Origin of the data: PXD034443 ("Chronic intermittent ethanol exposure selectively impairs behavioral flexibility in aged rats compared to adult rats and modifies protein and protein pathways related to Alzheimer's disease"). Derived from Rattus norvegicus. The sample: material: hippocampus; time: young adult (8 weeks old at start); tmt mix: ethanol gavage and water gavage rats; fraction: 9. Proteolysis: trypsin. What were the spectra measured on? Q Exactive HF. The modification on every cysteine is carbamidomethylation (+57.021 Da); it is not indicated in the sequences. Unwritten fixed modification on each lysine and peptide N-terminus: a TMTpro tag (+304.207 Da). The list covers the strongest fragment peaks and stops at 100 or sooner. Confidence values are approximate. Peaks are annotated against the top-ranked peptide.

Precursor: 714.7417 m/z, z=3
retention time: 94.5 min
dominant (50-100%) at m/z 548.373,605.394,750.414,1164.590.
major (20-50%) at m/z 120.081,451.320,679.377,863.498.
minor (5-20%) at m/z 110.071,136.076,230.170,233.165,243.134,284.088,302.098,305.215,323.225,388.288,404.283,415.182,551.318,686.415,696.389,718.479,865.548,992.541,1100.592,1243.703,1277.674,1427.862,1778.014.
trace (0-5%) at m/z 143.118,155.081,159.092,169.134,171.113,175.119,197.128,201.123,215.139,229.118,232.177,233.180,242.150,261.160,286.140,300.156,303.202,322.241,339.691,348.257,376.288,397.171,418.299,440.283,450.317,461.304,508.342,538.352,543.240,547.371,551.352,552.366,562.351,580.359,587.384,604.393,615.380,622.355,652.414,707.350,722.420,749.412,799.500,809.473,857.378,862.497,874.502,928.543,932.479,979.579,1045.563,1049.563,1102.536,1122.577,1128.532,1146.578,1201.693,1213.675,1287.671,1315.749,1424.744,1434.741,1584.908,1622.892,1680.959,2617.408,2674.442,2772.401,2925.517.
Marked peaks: y1 +K (451.320), y2 +P (548.373), y3 +G (605.394), y3++ (303.202), y4 +I (718.479), y5 +F (865.548), b1 +V (404.283), b2 +M[+15.9949] (551.318), b3 +A (622.355), b4 +G (679.377), b5 +A (750.414), b6 +L (863.498), b7 +E (992.541), b8 +G (1049.563), b9 +D (1164.590), b10 +L (1277.674), b11 +F (1424.744), y3-H2O (587.384), b4-CH4SO (615.380), b5-CH4SO (686.415), b6-CH4SO (799.500), b7-CH4SO (928.543), b9-CH4SO (1100.592), b9-H2O (1146.578), b10-CH4SO (1213.675), a1 (376.288), a5 (722.420), IG-CO internal (143.118), GP internal (155.081), IG internal (171.113), DL-CO internal (201.123), LE-CO internal (215.139), DL internal (229.118), LF-CO internal (233.165), GAL internal (242.150), LE internal (243.134), LF internal (261.160), EGD-H2O internal (284.088), GDL internal (286.140), LEG internal (300.156), EGD internal (302.098), LEGD internal (415.182), imm(F) (120.081), cleaved tag (305.215)
ID: VM[+15.9949]AGALEGDLFIGPK
Match probability: 60%
Not ruled out: VM[+15.9949]AGALEGDIFIGPK, probability 40%
These differ only by I and L, which have the same mass.
Observed mass: 2141.203 Da